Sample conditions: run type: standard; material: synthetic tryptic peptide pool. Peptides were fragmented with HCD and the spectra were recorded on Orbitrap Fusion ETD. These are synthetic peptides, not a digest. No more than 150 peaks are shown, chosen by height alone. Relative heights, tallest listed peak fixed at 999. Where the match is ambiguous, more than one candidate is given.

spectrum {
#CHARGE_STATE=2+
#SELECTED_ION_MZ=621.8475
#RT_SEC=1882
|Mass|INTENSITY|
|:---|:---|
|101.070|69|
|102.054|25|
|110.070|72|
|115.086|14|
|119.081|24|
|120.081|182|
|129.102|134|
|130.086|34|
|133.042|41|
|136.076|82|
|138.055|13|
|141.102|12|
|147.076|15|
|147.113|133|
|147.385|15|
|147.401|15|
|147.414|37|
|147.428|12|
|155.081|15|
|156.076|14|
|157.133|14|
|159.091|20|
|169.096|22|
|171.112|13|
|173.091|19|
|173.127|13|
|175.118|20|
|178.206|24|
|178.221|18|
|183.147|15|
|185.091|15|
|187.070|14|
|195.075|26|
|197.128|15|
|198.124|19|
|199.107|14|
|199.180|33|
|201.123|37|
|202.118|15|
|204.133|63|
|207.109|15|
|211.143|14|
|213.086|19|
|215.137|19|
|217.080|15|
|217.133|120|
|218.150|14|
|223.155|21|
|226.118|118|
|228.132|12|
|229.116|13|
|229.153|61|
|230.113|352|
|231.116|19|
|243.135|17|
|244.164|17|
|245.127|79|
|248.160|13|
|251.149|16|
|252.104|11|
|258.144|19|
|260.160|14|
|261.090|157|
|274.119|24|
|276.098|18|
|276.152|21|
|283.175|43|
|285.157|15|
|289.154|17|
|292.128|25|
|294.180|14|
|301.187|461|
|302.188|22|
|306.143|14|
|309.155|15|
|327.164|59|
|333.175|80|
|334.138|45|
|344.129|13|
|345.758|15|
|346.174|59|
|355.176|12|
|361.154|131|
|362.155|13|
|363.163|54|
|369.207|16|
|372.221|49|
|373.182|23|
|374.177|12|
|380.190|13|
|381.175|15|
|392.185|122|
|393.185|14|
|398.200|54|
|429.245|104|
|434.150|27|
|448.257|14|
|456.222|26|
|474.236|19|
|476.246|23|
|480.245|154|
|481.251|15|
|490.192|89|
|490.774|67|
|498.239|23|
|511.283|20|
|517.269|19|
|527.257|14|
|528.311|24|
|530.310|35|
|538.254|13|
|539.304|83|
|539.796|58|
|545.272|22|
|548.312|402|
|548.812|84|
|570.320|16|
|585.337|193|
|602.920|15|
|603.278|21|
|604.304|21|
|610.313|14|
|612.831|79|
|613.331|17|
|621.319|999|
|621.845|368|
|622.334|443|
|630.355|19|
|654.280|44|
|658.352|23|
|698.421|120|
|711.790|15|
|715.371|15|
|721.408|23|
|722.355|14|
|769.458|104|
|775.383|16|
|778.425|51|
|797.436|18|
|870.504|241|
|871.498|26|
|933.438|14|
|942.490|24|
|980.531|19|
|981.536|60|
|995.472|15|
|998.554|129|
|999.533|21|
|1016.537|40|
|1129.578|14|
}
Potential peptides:
1. FPQTAIGVGAPGK 99%
Calculated mass: 1241.6768 Da | Precursor error: +2.9 ppm | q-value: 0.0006 | Specificity: one end was not made by the enzyme | Stretches of unproven order: none
Peak annotations: {"301.19": "y3", "548.31": "y12++", "621.85": "p++", "230.11": "internal-QT", "870.50": "y10", "585.34": "y7", "120.08": "imm(F)", "129.10": "y1-H2O", "147.11": "y1", "998.55": "y11", "217.13": "a2", "698.42": "y8", "226.12": "internal-PQ", "429.25": "y5", "769.46": "y9", "548.81": "y12++ isotope", "539.30": "y12-H2O++", "612.83": "p-H2O++", "245.13": "b2", "101.07": "imm(Q)", "490.77": "y11-H2O++", "204.13": "y2", "981.54": "y11-NH3", "327.16": "internal-PQT", "539.80": "y12-NH3++", "398.20": "internal-PQTA", "372.22": "y4", "283.18": "y3-H2O", "130.09": "y1-NH3", "456.22": "b4-H2O", "871.50": "y10 isotope", "942.49": "b10", "528.31": "y6", "373.18": "b3", "658.35": "b6", "545.27": "b5", "302.19": "y3 isotope", "169.10": "internal-AP", "511.28": "y6-NH3", "198.12": "internal-PQ-CO", "980.53": "y11-H2O", "474.24": "b4", "630.36": "a6", "231.12": "internal-QT isotope", "173.09": "internal-TA", "517.27": "a5", "797.44": "b8-NH3", "613.33": "p-H2O++ isotope", "715.37": "b7", "285.16": "internal-GVGA", "309.16": "internal-PQT-H2O", "155.08": "internal-PG", "202.12": "internal-QT-CO", "527.26": "b5-H2O", "171.11": "internal-IG", "355.18": "b3-H2O", "141.10": "internal-AP-CO", "228.13": "internal-VGA"}